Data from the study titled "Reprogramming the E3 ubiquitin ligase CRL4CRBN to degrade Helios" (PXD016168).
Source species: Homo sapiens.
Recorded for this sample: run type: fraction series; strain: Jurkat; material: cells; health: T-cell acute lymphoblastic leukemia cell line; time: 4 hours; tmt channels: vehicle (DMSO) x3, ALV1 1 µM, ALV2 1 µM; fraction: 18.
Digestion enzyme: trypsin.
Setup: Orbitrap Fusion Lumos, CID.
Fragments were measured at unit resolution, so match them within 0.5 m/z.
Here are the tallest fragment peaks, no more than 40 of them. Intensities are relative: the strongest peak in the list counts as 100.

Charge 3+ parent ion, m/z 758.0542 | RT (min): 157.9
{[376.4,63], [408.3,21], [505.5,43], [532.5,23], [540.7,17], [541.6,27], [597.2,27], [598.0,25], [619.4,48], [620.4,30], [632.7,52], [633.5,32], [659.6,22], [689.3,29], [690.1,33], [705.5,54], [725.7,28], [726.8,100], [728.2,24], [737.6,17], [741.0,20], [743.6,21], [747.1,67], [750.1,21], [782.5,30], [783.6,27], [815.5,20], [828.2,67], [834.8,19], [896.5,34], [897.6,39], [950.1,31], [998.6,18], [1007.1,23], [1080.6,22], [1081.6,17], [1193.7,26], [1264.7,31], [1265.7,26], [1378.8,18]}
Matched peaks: y1 (376.4), y2 (505.5), y3 (619.4), y4 (782.5), y5 (896.5), y7 (1080.6), y8 (1193.7), b12^2+ (632.7), b10^2+ or y7^2+ (540.7), b13^2+ or b6-18 (689.3), y7 M+1 (1081.6)
Top hit: NFAC[Carbamidomethyl]LTTGDVIAINYNEK[TMT6plex]
Probability: 90%
Other contenders: -
Modifications: carbamidomethylation on C4 and a TMT 6/10/11-plex tag on K18
Chemical formula: C97[13C]4H159N24[15N]O32S
Share of listed intensity explained: 29%
Cleavages seen: 8 of 17
Measured neutral mass: 2271.141 Da
Order not fixed by the main ion series: N1-V10